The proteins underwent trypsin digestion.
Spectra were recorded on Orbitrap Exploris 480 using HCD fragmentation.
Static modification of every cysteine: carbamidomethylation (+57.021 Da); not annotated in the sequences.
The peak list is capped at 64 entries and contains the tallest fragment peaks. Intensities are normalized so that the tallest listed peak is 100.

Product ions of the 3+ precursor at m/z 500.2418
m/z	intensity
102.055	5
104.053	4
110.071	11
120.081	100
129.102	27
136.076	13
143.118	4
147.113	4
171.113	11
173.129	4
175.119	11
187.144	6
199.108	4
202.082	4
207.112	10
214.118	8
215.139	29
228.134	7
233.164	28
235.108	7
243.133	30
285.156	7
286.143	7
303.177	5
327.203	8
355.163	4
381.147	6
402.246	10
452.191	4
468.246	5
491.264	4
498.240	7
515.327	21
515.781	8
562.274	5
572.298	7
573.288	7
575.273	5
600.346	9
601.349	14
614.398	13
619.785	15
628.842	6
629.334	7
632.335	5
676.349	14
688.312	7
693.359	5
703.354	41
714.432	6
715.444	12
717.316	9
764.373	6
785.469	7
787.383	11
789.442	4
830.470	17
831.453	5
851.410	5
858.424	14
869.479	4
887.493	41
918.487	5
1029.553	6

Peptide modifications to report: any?
No, none.

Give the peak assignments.
175.119: y1 +R
573.288: y4 +NHF
688.312: y5 +D
787.383: y6 +V
858.424: y7 +A
498.240: y8²⁺ +H
562.274: y10²⁺ +GA
619.785: y11²⁺ +D
233.164: a2
110.071: imm. H
120.081: imm. F

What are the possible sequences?
FLDGAHAVDNHFR
Match confidence: 0.99
Likely co-fragmented peptide: IGDTVIVQR, charge 2, m/z 500.79; its peaks: b2 171.113, y2 303.177, y3 402.246, y4 515.327, y5 614.398, y6 715.444, y7 830.470, y8 887.493